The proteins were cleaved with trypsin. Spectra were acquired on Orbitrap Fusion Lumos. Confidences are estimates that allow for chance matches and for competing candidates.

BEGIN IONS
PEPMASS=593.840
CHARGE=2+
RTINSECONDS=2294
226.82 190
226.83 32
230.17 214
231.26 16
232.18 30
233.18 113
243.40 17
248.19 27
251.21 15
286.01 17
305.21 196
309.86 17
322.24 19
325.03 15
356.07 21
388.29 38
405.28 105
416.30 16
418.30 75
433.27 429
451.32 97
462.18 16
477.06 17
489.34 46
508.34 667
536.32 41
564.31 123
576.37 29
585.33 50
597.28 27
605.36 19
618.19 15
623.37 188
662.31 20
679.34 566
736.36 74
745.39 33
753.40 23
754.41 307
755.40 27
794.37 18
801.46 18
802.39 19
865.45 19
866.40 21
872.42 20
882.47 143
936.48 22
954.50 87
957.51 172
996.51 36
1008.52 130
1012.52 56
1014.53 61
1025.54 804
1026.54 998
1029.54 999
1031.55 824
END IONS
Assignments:
  451.32 y1
  508.34 y2
  623.37 y3
  564.31 b5
  679.34 b6
  736.36 b7
  605.36 y3-H2O
  536.32 a5
  585.33 precursor-NH3^2
  305.21 intact tag
Leading candidate: [Acetyl]-ATIHVDGK[TMTpro]
Conf.: 85%
Modified residues: acetylation on the N-terminus and a TMTpro tag on K8 | Elemental formula: C46[13C]7H88N12[15N]2O16 | Monoisotopic mass: 1185.6678 Da | Share of listed intensity explained: 24% | Bond coverage: 3 of 7 | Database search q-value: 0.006 | Observed mass: 1185.665 Da